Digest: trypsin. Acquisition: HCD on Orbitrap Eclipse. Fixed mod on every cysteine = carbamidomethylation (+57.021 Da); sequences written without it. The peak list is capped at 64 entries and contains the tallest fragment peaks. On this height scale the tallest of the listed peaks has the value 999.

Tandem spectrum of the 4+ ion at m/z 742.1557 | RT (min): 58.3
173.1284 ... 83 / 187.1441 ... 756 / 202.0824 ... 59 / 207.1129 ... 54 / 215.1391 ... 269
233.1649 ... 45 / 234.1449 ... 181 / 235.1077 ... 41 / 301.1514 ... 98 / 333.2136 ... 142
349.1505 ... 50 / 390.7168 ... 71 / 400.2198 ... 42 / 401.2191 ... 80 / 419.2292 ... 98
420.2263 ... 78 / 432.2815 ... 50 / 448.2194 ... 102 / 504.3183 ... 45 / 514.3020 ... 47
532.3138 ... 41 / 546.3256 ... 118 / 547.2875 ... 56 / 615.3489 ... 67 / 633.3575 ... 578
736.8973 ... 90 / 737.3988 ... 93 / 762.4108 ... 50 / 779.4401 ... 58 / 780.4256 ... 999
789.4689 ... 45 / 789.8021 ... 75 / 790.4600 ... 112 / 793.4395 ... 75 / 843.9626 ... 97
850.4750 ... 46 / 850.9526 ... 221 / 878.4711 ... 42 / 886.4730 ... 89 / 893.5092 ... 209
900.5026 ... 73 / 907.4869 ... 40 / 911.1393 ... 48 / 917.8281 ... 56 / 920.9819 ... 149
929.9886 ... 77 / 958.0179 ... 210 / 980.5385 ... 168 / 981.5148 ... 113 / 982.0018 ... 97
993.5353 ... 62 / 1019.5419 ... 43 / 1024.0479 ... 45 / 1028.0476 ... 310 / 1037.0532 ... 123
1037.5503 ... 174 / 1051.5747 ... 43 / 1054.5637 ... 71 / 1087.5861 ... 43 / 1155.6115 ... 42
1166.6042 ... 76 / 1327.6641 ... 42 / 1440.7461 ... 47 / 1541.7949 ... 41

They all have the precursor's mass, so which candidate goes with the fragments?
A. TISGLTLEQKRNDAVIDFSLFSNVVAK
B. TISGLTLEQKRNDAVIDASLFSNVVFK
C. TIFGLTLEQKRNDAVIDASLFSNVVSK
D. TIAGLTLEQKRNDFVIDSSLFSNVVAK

Answer: C
Count the b and y ions that match: 2 for A, 2 for B, 21 for C and 7 for D.

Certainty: 0.99
Interpreted peaks: 234.14 = y_2, 333.21 = y_3, 432.28 = y_4, 546.33 = y_5, 780.43 = y_7, 390.72 = y_7^2, 893.51 = y_8, 980.54 = y_9, 1051.57 = y_10, 1166.60 = y_11, 917.83 = y_25^3, 215.14 = b_2, 419.23 = b_4, 532.31 = b_5, 633.36 = b_6, 843.96 = b_15^2, 900.50 = b_16^2, 958.02 = b_17^2, 993.54 = b_18^2, 1037.05 = b_19^2, 878.47 = b_24^3, 762.41 = y_7-H2O, 1037.55 = y_19-NH3^2, 401.22 = b_4-H2O, 514.30 = b_5-H2O, 615.35 = b_6-H2O, 1028.05 = b_19-H2O^2, 187.14 = a_2, 504.32 = a_5, 202.08 = internal-SN, 207.11 = internal-FS-CO, 235.11 = internal-FS, 301.15 = internal-SNV, 349.15 = internal-FSN, 400.22 = internal-SNVV, 448.22 = internal-FSNV